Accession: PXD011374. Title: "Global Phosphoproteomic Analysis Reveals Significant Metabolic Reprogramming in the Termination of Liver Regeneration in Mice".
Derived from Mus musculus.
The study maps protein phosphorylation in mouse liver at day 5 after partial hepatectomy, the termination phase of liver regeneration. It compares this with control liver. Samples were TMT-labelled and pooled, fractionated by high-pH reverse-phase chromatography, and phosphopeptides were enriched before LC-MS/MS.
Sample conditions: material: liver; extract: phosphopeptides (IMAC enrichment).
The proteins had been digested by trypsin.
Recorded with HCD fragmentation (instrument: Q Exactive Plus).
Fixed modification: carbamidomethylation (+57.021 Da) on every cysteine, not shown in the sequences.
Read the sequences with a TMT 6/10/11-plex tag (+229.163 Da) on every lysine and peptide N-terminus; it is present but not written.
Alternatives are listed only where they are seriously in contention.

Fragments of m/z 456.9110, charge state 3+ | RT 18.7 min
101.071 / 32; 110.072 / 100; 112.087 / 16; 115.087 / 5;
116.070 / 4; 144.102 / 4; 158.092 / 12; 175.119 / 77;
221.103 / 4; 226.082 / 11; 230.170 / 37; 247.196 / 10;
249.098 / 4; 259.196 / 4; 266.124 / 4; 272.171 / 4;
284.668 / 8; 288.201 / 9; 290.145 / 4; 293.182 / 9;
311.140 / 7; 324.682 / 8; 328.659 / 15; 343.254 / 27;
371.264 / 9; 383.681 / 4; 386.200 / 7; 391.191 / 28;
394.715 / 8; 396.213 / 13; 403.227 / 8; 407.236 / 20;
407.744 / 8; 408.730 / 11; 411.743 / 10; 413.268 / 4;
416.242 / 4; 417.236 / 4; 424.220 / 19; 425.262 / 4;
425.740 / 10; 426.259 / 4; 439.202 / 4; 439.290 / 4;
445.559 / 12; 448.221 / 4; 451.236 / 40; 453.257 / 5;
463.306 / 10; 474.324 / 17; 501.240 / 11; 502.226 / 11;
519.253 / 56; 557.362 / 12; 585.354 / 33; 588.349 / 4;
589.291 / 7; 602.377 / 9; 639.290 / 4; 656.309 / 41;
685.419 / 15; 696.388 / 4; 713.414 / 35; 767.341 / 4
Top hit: LNQQHQTDR - 0.99
PTMs: only the fixed ones; Elemental formula: C53[13C]4H94N19[15N]O19; Protein's organism: Mus musculus; Measured neutral mass: 1367.711 Da; Stretches of unproven order: N2-Q3
Explained peaks: 101.071 (imm Q) | 110.072 (imm H) | 112.087 (imm R-NH3) | 158.092 (y(1)-NH3+) | 175.119 (y(1)+) | 230.170 (whole tag) | 266.124 (internal-QH) | 290.145 (y(2)+) | 328.659 (y(5)++) | 343.254 (b(1)+) | 383.681 (y(6)-H2O++) | 391.191 (y(3)+) | 425.740 (b(5)++) | 439.290 (b(2)-H2O+) | 451.236 (prec-NH3+++) | 501.240 (y(4)-H2O+) | 502.226 (y(4)-NH3+) | 519.253 (y(4)+) | 557.362 (a(3)+) | 585.354 (b(3)+) | 589.291 (b(8)-NH3++) | 639.290 (y(5)-NH3+) | 656.309 (y(5)+) | 685.419 (a(4)+) | 696.388 (b(4)-NH3+) | 713.414 (b(4)+) | 767.341 (y(6)-NH3+)